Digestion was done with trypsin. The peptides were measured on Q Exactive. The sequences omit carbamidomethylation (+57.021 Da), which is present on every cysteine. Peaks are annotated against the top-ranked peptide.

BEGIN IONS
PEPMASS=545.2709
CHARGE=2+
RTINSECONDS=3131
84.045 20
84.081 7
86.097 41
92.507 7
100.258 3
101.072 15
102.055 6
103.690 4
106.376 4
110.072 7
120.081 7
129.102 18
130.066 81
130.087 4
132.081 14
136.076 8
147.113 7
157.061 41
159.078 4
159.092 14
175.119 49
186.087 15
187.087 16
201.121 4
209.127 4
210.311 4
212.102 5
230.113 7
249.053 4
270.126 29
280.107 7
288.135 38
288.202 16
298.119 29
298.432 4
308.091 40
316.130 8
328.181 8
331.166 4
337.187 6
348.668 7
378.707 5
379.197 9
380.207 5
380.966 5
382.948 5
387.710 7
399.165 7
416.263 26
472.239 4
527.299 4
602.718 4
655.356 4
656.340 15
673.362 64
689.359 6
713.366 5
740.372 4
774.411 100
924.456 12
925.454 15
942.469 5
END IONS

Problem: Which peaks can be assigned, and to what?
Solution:
84.045 immonium E-H2O
86.097 immonium L/I
101.072 immonium Q
102.055 a1+
159.092 immonium W
175.119 y1+
212.102 int(TQ-H2O)
230.113 int(TQ)
288.135 a2+
288.202 y2+
298.119 b2-H2O+
316.130 b2+
328.181 y5-H2O++
337.187 y5++
378.707 y6-H2O++
379.197 y6-NH3++
387.710 y6++
399.165 b3-H2O+
416.263 y3+
472.239 y7-NH3++
527.299 y4-H2O+
655.356 y5-H2O+
656.340 y5-NH3+
673.362 y5+
774.411 y6+
942.469 y7-H2O+

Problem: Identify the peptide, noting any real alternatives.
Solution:
1. EWTQEQLR (very high)

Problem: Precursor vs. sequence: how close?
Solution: Calc. m/z 545.2698, error +2.0 ppm.

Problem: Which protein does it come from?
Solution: Putative muscle-specific protein 20-like isoform x2 (A0A4D5RXE5, Ixodes scapularis), residues 174 to 181 (other genes whose proteins hold it: 3).